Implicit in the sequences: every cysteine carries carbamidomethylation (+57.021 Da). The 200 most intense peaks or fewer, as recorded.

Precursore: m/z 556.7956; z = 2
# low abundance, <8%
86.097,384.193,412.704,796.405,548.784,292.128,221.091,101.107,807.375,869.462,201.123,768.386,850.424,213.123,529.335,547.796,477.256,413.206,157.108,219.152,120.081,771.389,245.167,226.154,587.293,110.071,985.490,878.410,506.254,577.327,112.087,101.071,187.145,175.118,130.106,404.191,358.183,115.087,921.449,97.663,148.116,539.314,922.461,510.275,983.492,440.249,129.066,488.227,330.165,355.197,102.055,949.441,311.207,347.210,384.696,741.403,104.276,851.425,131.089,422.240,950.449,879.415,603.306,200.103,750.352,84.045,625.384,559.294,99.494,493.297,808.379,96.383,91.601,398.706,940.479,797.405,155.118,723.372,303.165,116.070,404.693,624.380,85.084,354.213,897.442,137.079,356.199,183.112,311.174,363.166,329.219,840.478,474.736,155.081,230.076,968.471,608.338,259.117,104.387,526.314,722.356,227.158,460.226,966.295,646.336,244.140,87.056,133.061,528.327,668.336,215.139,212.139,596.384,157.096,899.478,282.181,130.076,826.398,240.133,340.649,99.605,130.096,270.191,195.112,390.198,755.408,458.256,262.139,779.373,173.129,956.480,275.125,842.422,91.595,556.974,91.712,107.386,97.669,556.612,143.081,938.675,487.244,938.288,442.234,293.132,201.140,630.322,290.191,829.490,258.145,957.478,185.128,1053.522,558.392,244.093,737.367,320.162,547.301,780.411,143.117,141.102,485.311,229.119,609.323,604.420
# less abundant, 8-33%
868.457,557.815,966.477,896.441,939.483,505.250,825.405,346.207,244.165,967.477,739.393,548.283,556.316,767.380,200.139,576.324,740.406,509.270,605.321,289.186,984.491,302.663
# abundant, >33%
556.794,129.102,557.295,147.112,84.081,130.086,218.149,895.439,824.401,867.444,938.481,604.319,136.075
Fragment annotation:
* 147.11 = y1
* 218.15 = y2
* 289.19 = y3
* 346.21 = y4
* 509.27 = y5
* 608.34 = y6
* 755.41 = y7
* 956.48 = y9
* 244.14 = b2
* 358.18 = b3
* 505.25 = b4
* 604.32 = b5
* 302.66 = b5++
* 767.38 = b6
* 384.19 = b6++
* 824.40 = b7
* 412.70 = b7++
* 895.44 = b8
* 966.48 = b9
* 129.10 = y1-H2O
* 130.09 = y1-NH3
* 200.14 = y2-H2O
* 201.12 = y2-NH3
* 487.24 = b4-H2O
* 488.23 = b4-NH3
* 587.29 = b5-NH3
* 750.35 = b6-NH3
* 807.38 = b7-NH3
* 404.19 = b7-NH3++
* 878.41 = b8-NH3
* 949.44 = b9-NH3
* 474.74 = b9-H2O++
* 477.26 = a4
* 576.32 = a5
* 796.41 = a7
* 867.44 = a8
* 938.48 = a9
* 548.28 = prec-NH3++
* 556.79 = prec++
* 101.07 = int(GA-CO)
* 115.09 = int(AA-CO)
* 129.07 = int(GA)
* 143.08 = int(AA)
* 200.10 = int(GAA)
* 221.09 = int(YG)
* 292.13 = int(YGA)
* 320.16 = int(VYG)
* 363.17 = int(YGAA)
* 84.08 = imm. K-NH3
* 87.06 = imm. N
* 101.11 = imm. K
* 112.09 = imm. R-NH3
* 120.08 = imm. F
* 136.08 = imm. Y
* 85.08 = imm. K-NH3 M+1
* 131.09 = y1-NH3 M+1
* 137.08 = imm. Y M+1
* 148.12 = y1 M+1
* 201.14 = y2-H2O M+1
* 219.15 = y2 M+1
* 290.19 = y3 M+1
* 293.13 = int(YGA) M+1
* 303.17 = b5++ M+1
* 347.21 = y4 M+1
* 384.70 = b6++ M+1
* 404.69 = b7-NH3++ M+1
* 413.21 = b7++ M+1
* 506.25 = b4 M+1
* 510.28 = y5 M+1
* 548.78 = prec-NH3++ M+1
* 557.30 = prec++ M+1
* 577.33 = a5 M+1
* 605.32 = b5 M+1
* 768.39 = b6 M+1
* 797.41 = a7 M+1
* 808.38 = b7-NH3 M+1
* 825.41 = b7 M+1
* 879.42 = b8-NH3 M+1
* 896.44 = b8 M+1
* 897.44 = b8 M+2
* 939.48 = a9 M+1
* 940.48 = a9 M+2
* 950.45 = b9-NH3 M+1
* 957.48 = y9 M+1
* 967.48 = b9 M+1
Leading candidate: RSNFVYGAAK
Certainty: firm, 99%
Could also be: none close
Mods: none; Elemental formula: C50H77N15O14; Precursor mass error: -0.7 ppm; Explained intensity: 78%; Residues whose order the peaks leave open: none

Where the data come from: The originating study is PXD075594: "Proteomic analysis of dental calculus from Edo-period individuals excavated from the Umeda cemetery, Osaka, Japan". The sample: organism: Homo sapiens; material: dental calculus (archaeological). Proteolytic enzyme: trypsin. Spectra were acquired by HCD fragmentation; the instrument was Q Exactive Plus.